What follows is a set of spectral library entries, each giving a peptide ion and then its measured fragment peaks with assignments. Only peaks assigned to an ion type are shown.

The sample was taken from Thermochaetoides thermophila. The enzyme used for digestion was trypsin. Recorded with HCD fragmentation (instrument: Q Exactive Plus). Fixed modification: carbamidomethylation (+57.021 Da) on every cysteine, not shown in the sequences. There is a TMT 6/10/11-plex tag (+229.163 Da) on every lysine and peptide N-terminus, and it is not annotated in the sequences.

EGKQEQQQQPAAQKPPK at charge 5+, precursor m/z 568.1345
230.170(30) <intact tag>
376.276(17) <y1>
378.244(8) <b3-H2O^2+>
387.249(21) <b3^2+>
451.280(35) <b4^2+>
464.323(9) <y4^2+>
473.328(13) <y2>
515.801(47) <b5^2+>
528.355(9) <y5^2+>
563.871(23) <y6^2+>
570.382(36) <y3>
579.830(54) <b6^2+>
599.389(11) <y7^2+>
643.859(33) <b7^2+>
647.917(100) <y8^2+>
703.434(11) <y9-NH3^2+>
707.888(17) <b8^2+>
725.452(14) <internal PAAQK>
771.915(8) <b9^2+>
Estimated probability: 99%